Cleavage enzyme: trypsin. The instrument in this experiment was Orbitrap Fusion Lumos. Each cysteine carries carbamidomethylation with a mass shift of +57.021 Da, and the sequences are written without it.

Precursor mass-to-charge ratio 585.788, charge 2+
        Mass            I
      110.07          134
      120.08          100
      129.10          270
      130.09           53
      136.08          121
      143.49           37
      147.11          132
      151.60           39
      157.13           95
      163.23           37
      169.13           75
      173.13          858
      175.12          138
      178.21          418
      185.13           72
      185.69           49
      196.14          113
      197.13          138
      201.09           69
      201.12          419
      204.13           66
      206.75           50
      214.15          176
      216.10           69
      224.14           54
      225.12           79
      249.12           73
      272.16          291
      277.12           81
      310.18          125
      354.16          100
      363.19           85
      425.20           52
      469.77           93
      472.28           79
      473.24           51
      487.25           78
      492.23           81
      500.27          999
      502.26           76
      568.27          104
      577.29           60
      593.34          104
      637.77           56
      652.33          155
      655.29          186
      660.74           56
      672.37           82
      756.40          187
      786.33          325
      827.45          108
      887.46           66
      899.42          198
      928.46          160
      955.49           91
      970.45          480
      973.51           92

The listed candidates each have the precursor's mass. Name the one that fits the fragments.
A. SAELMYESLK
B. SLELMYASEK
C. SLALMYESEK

Answer: C
Counting the matched b and y ions gives 1 for A, 4 for B and 9 for C.

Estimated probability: 0.99
Annotation: y1-H2O+ (129.10) | y1-NH3+ (130.09) | imm. Y (136.08) | y1+ (147.11) | a2+ (173.13) | b2+ (201.12) | b3+ (272.16) | y3+ (363.19) | y4+ (492.23) | y5+ (655.29) | y6+ (786.33) | y7+ (899.42) | y8+ (970.45)